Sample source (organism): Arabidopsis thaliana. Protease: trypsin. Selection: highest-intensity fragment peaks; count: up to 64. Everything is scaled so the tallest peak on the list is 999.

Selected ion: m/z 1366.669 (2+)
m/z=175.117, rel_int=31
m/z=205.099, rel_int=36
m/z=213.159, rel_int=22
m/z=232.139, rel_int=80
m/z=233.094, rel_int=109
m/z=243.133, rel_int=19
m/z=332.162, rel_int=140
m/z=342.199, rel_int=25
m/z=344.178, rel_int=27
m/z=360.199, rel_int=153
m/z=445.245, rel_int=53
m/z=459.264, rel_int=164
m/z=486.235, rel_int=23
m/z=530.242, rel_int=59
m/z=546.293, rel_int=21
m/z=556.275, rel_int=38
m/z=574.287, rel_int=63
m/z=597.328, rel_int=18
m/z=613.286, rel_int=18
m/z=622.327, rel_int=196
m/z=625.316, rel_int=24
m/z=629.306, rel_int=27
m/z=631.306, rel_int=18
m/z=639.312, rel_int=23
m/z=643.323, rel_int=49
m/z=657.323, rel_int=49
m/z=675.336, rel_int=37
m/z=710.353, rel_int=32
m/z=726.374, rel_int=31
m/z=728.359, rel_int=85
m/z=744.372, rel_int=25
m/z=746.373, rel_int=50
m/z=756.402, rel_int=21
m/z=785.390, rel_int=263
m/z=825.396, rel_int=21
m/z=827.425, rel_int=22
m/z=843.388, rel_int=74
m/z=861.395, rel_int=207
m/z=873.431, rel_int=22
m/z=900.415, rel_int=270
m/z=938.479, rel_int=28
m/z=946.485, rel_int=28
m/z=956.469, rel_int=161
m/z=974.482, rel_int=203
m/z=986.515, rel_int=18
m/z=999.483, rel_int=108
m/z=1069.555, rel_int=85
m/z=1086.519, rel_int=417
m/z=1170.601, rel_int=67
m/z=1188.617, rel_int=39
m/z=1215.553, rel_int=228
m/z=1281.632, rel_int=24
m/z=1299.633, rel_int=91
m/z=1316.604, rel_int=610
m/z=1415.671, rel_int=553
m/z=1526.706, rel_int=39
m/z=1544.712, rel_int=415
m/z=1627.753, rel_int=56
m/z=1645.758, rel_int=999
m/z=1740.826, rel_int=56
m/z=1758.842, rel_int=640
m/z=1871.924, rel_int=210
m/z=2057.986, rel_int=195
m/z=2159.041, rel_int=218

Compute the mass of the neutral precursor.
In daltons, 2731.323, from (m/z − 1.00728) × 2.

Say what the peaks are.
[(175.117, "y_1"), (232.139, "y_2"), (360.199, "y_3"), (459.264, "y_4"), (622.327, "y_5"), (785.390, "y_6"), (900.415, "y_7"), (999.483, "y_8"), (1086.519, "y_9"), (1215.553, "y_10"), (1316.604, "y_11"), (1415.671, "y_12"), (1544.712, "y_13"), (1645.758, "y_14"), (1758.842, "y_15"), (1871.924, "y_16"), (2057.986, "y_18"), (2159.041, "y_19"), (233.094, "b_2"), (332.162, "b_3"), (445.245, "b_4"), (574.287, "b_5"), (675.336, "b_6"), (746.373, "b_7"), (861.395, "b_8"), (974.482, "b_9"), (1188.617, "b_11"), (1526.706, "y_13-H2O"), (1627.753, "y_14-H2O"), (1740.826, "y_15-H2O"), (556.275, "b_5-H2O"), (657.323, "b_6-H2O"), (728.359, "b_7-H2O"), (843.388, "b_8-H2O"), (956.469, "b_9-H2O"), (1069.555, "b_10-H2O"), (1170.601, "b_11-H2O"), (1299.633, "b_12-H2O"), (205.099, "a_2"), (546.293, "a_5"), (946.485, "a_9"), (213.159, "internal VL"), (243.133, "internal LE"), (342.199, "internal VLE"), (344.178, "internal LET")]

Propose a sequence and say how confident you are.
TMVLETADLLTEVTESVDYYVQGR
Confidence in the match: 0.99

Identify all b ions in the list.
b2, b3, b4, b5, b6, b7, b8, b9 and b11.

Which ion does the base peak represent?
m/z: 1645.758 | Ion: y_14 | Description: the last 14 residues (TEVTESVDYYVQGR), charge 1+